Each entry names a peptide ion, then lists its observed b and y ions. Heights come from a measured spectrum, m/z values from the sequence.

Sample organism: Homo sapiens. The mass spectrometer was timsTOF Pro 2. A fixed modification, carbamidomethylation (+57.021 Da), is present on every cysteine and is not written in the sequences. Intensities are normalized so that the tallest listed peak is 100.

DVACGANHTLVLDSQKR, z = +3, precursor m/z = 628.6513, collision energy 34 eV
799.907 | 100.0 <y14²⁺>
413.169 | 65.6 <b8²⁺>
259.656 | 61.6 <y4²⁺>
518.305 | 61.6 <y4>
746.416 | 61.6 <y6>
520.235 | 61.3 <b10²⁺>
215.103 | 58.3 <b2>
719.892 | 51.7 <y13²⁺>
503.192 | 50.3 <b5>
835.426 | 40.1 <y15²⁺>
598.841 | 38.4 <y10²⁺>
1059.616 | 35.1 <y9>
431.272 | 31.8 <y3>
1196.675 | 31.1 <y10>
691.381 | 30.5 <y12²⁺>
1138.531 | 30.1 <b11>
958.568 | 28.5 <y8>
845.484 | 24.2 <y7>
1039.463 | 23.2 <b10>
633.331 | 20.9 <y5>

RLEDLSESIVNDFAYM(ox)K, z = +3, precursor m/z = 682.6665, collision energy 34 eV
790.344 | 100.0 <y6>
627.346 | 93.2 <b5>
843.421 | 91.7 <b7>
930.453 | 87.2 <b8>
1203.571 | 81.2 <y10>
1043.537 | 75.9 <b9>
675.317 | 72.2 <y5>
1003.455 | 71.4 <y8>
422.214 | 68.4 <b7²⁺>
904.387 | 67.7 <y7>
686.341 | 58.6 <b12²⁺>

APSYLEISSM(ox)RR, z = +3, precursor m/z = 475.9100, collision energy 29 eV
585.800 | 100.0 <y9²⁺>
677.843 | 96.4 <y11²⁺>
383.205 | 86.1 <y6²⁺>
629.316 | 84.6 <y10²⁺>
331.220 | 75.4 <y2>
504.269 | 68.7 <y8²⁺>
283.147 | 47.7 <y4²⁺>
652.320 | 44.1 <y5>
765.404 | 33.8 <y6>
447.727 | 23.6 <y7²⁺>

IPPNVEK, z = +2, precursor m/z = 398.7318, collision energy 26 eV
586.320 | 100.0 <y5>
489.267 | 93.3 <y4>
276.155 | 76.2 <y2>
375.224 | 76.2 <y3>
683.372 | 61.1 <y6>

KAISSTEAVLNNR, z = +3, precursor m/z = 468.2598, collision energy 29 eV
788.415 | 100.0 <b8>
394.711 | 93.9 <b8²⁺>
615.357 | 78.8 <y5>
545.778 | 73.9 <y10²⁺>
516.289 | 70.2 <y4>
403.205 | 58.3 <y3>
400.255 | 48.2 <b4>
686.394 | 47.8 <y6>
244.147 | 43.3 <b5²⁺>
637.839 | 41.6 <y12²⁺>
717.378 | 40.4 <b7>
588.335 | 40.0 <b6>
487.287 | 38.8 <b5>
815.437 | 28.2 <y7>
887.483 | 25.3 <b9>
289.162 | 20.8 <y2>